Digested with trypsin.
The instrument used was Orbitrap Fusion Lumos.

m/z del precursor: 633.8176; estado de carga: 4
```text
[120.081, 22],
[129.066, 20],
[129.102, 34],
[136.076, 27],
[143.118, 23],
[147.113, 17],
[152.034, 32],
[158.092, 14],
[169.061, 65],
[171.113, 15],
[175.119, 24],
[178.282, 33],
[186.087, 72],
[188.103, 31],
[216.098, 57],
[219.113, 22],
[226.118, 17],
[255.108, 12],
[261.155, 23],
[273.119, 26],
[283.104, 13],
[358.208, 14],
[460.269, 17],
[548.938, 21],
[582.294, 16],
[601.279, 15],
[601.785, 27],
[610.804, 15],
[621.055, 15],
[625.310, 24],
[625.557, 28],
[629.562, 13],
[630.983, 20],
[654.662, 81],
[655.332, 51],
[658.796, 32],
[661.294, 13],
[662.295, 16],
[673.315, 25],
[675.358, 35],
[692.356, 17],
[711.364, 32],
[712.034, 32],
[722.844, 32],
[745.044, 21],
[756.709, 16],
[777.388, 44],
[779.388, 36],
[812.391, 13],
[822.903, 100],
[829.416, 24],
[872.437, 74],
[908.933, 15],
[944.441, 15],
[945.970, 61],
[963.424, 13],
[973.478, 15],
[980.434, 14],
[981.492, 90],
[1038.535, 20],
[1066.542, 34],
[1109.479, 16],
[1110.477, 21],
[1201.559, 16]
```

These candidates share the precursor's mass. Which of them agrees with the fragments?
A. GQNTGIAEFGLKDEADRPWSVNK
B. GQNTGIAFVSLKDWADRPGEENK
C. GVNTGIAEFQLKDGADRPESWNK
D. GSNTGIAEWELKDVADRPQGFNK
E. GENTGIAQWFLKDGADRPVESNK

Candidate B. Counting the matched b and y ions gives 11 for A, 22 for B, 2 for C, 2 for D and 2 for E.

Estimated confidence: very high
Peaks accounted for:
y14(2+)	822.903
y17(2+)	981.492
y17(3+)	654.662
y15(2+)	872.437
b2	186.087
b2-NH3	169.061
y16(2+)	945.970
int. NT	216.098
y13(2+)	779.388
y1-H2O	129.102
y19(2+)	1066.542
y12(2+)	722.844
y11(2+)	658.796
y19(3+)	711.364
int. NT-CO	188.103
int. NTG	273.119
y6	673.315
y7	829.416
int. GI-CO	143.118
y2	261.155
imm. F	120.081
int. AF	219.113
y14(3+)	548.938
y20(3+)	745.044
y16(3+)	630.983
y18(3+)	692.356
y1	147.113
y10	1201.559
int. GI	171.113
y10(2+)	601.279
y8	944.441
a2	158.092
precursor-NH3(4+)	629.562
b3-NH3	283.104
y7-NH3	812.391
int. NTG-H2O	255.108